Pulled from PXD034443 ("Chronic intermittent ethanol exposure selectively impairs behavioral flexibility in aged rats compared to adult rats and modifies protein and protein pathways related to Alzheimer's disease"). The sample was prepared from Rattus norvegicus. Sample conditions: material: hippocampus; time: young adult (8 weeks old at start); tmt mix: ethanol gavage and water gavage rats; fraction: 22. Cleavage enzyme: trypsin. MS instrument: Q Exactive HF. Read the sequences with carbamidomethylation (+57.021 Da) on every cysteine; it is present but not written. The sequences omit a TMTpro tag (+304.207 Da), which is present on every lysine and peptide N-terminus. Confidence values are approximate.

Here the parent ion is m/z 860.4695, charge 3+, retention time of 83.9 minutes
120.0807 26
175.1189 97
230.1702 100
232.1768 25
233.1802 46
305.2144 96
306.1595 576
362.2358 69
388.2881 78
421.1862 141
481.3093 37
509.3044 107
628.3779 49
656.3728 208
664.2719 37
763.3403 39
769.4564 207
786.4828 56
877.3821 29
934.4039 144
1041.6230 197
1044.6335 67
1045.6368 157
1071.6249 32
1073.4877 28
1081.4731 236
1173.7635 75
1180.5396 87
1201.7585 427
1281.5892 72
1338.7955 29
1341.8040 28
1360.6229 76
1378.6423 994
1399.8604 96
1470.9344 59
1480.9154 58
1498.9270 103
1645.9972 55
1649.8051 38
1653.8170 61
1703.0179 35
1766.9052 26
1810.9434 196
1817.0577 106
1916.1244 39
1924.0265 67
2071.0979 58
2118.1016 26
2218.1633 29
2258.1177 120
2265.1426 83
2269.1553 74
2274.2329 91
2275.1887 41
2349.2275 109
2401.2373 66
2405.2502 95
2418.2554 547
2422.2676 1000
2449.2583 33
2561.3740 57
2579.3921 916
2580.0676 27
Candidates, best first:
- GFFIKPTVFGNVQDDMR (confidence 99%)
Calculated monoisotopic mass: 2578.3863 Da; Precursor mass error: +0.1 ppm; Matched intensity: 64%; Bonds covered: 15 of 16; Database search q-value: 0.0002; Neutral mass: 2578.387 Da
Fragment assignments: 175.12 (y1), 306.16 (y2), 421.19 (y3), 664.27 (y5), 763.34 (y6), 877.38 (y7), 934.40 (y8), 1081.47 (y9), 1180.54 (y10), 1281.59 (y11), 1378.64 (y12), 1810.94 (y13), 1924.03 (y14), 2071.10 (y15), 2218.16 (y16), 362.24 (b1), 509.30 (b2), 656.37 (b3), 769.46 (b4), 1201.76 (b5), 1399.86 (b7), 1498.93 (b8), 1646.00 (b9), 1703.02 (b10), 1817.06 (b11), 1916.12 (b12), 2274.23 (b15), 1360.62 (y12-H2O), 1480.92 (b8-H2O), 481.31 (a2), 628.38 (a3), 1173.76 (a5), 1470.93 (a8), 2579.39 (parent), 120.08 (imm. F), 305.21 (cleaved tag)